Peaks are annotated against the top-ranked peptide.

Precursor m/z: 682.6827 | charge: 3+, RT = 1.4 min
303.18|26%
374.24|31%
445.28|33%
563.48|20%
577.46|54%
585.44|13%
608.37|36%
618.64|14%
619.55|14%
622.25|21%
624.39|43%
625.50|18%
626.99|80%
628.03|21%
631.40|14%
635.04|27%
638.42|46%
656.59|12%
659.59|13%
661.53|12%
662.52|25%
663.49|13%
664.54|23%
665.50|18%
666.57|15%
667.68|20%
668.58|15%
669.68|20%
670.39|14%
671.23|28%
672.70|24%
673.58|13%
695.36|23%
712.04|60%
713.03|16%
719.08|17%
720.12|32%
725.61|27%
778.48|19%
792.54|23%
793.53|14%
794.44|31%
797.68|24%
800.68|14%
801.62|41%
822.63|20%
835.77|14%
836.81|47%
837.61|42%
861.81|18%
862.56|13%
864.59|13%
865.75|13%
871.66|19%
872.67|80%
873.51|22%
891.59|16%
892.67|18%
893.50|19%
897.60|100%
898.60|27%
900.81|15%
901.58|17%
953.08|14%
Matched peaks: nothing assigned
Matches: unassigned
Measured neutral mass: 2045.026 Da

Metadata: The proteins underwent trypsin digestion. For these measurements the instrument was LTQ Orbitrap Velos. Expect fragment mass errors of up to 0.5 m/z.